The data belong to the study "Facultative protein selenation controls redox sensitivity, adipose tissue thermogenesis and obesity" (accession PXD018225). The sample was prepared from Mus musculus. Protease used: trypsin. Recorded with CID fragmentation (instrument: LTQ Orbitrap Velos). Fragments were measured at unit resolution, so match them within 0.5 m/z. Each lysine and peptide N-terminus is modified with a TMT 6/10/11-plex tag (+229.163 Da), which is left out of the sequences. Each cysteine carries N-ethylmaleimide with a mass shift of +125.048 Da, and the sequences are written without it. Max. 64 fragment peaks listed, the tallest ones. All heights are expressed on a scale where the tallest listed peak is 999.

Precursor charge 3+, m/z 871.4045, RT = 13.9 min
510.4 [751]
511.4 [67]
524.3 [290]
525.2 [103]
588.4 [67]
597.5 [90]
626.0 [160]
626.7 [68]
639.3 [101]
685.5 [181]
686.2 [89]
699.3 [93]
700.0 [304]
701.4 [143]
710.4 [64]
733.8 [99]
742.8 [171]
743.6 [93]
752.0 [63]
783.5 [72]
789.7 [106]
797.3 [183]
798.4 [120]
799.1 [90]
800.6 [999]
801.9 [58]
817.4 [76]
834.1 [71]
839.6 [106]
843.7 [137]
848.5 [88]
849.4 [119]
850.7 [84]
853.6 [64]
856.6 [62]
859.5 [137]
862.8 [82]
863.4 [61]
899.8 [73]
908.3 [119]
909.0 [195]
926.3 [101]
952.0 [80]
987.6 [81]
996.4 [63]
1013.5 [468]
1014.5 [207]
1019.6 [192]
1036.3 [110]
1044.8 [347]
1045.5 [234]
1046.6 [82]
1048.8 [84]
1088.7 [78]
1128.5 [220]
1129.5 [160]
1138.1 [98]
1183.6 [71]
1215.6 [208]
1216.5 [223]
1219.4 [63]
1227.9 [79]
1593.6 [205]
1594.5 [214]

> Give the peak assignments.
[(524.3, "y4"), (639.3, "y5 +D"), (926.3, "y8 +ESA"), (1013.5, "y9 +S"), (1128.5, "y10 +D"), (1215.6, "y11 +S"), (1593.6, "y15"), (817.4, "b6"), (1019.6, "b8 +SD"), (510.4, "b8^2"), (597.5, "b10^2 +SS"), (626.0, "b11^2 +G"), (699.3, "b12^2 +F"), (742.8, "b13^2 +S"), (800.6, "b14^2 +D"), (952.0, "b17^2 +SES"), (987.6, "b18^2 +A"), (1044.8, "b19^2 +D"), (1138.1, "b21^2 +SV"), (996.4, "y9-NH3"), (701.4, "y13-H2O^2 or b5-NH3"), (797.3, "y7 or y15^2"), (525.2, "y4 iso1"), (1014.5, "y9 iso1"), (1129.5, "y10 iso1"), (1594.5, "y15 iso1")]

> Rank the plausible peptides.
- RSSASVSDSSGFSDSESADSVYR (confidence 99%)

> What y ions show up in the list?
y4, y5, y8, y9, y10, y11 and y15.

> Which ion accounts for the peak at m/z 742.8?
m/z 742.8 is identified as b13^2, representing the first 13 residues (RSSASVSDSSGFS), charge 2+.

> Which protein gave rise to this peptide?
Regulator of cell cycle RGCC (Rgcc, Q9DBX1), residues 63 to 85.